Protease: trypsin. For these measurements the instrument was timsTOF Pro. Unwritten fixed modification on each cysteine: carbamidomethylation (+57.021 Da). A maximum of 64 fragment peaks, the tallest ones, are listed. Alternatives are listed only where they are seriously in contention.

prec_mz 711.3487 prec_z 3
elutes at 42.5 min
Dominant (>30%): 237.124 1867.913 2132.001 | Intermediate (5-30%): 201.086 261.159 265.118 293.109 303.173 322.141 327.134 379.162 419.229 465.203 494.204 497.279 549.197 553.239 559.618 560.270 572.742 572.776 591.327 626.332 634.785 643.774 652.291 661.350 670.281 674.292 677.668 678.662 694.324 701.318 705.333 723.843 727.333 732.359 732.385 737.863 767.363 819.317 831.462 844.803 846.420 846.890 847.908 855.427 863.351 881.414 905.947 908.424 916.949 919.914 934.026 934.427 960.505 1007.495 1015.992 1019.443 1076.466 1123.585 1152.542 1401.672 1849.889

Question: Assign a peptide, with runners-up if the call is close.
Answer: {"TYGTNNTEKYEVAELTGNK": "strong"}

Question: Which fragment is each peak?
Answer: y(2) 261.159; y(4) 419.229; y(6) 661.350; y(7) 732.385; y(8) 831.462; y(9) 960.505; y(10) 1123.585; y(11)(2+) 626.332; y(15)(2+) 855.427; y(16)(2+) 905.947; y(17) 1867.913; y(18)(2+) 1015.992; y(18)(3+) 677.668; b(2) 265.118; b(3) 322.141; y(15)-H2O(2+) 846.420; y(17)-H2O 1849.889; y(18)-NH3(2+) 1007.495; b(8)-H2O 863.351; b(13)-H2O(2+) 727.333; a(2) 237.124; precursor-H2O(3+) 705.333; internal AE 201.086